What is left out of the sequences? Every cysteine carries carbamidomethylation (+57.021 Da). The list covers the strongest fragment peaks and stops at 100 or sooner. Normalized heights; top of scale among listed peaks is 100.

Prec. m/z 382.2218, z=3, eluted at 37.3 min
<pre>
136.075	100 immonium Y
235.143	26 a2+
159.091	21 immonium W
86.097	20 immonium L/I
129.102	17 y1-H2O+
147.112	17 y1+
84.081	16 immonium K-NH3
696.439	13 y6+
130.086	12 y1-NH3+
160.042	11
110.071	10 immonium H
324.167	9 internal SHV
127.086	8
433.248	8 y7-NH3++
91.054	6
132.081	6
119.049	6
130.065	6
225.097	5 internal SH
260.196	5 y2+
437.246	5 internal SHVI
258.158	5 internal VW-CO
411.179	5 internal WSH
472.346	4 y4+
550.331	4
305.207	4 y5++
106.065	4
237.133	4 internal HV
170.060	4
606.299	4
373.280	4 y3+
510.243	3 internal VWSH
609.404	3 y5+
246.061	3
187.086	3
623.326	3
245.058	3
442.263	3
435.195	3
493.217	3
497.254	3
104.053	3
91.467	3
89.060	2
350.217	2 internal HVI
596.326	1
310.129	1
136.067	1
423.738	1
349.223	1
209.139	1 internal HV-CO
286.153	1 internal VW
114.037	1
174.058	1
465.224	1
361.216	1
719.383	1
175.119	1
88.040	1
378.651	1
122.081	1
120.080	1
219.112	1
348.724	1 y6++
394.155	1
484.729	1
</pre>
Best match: YVWSHVILK
Confidence in the match: 99%
Molecular formula: C57H85N13O12 | Calculated mass: 1143.6441 Da | Share of listed intensity explained: 74% | Protein match: CXADR-like membrane protein (CLMP, Q9H6B4) | Protein positions: 119-127 | Protein's organism: Homo sapiens | Measured neutral mass: 1143.644 Da

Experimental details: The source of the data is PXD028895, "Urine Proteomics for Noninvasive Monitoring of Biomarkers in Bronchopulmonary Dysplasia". The sample was prepared from Homo sapiens. Conditions of this sample: material: urine; time: within 72 hours of birth; extract: MStern Blotting tryptic digest. The peptides result from digestion with trypsin. Data were collected with HCD fragmentation on Q Exactive.